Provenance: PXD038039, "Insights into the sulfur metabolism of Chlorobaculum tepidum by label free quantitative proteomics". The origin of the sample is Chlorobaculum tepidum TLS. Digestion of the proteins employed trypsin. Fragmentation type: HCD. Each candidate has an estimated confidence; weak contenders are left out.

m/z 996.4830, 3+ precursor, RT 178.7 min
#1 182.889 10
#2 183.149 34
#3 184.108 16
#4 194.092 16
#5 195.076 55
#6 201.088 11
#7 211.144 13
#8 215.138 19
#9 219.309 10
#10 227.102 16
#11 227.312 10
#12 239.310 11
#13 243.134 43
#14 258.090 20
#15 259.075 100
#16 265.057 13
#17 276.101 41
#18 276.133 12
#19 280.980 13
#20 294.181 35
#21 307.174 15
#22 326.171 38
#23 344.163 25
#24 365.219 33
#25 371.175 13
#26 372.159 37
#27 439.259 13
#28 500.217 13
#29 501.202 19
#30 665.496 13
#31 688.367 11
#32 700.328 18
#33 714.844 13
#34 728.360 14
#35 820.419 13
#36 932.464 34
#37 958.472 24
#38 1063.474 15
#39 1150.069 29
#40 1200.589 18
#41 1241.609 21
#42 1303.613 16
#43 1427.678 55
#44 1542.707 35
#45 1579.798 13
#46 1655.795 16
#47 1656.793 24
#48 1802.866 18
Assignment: QM[+15.9949]LEATGPIDLFLDGEERLDAYEAFK - 90%
Modifications: oxidation on M2
Theoretical neutral mass: 2986.4270 Da
Error: +0.1 ppm
Share of listed intensity explained: 63%
Protein match: 3-deoxy-D-manno-octulosonate 8-phosphate phosphatase (CT0087, Q8KG81)
Location: 86-111
Neutral mass: 2986.427 Da
Order not shown by the fragments: Q1-M2, L3-D10, G15-E16, E17-D20, A21-E23, F25-K26
Fragment assignments: 259.075 [b2-NH3] | 1427.678 [y12] | 243.134 [LE internal] | 276.101 [b2] | 326.171 [PID internal] | 372.159 [b3-NH3] | 294.181 [y2] | 1542.707 [y13] | 183.149 [PI-CO internal] | 365.219 [y3] | 958.472 [y16++] | 1656.793 [y14 isotope] | 1241.609 [y10] | 258.090 [b2-H2O] | 215.138 [LE-CO internal] | 501.202 [b4-NH3] | 1802.866 [y15] | 1655.795 [y14] | 1303.613 [b23-NH3++] | 728.360 [y6] | 211.144 [PI internal] | 500.217 [b4-H2O] | 371.175 [b3-H2O] | 201.088 [EA internal]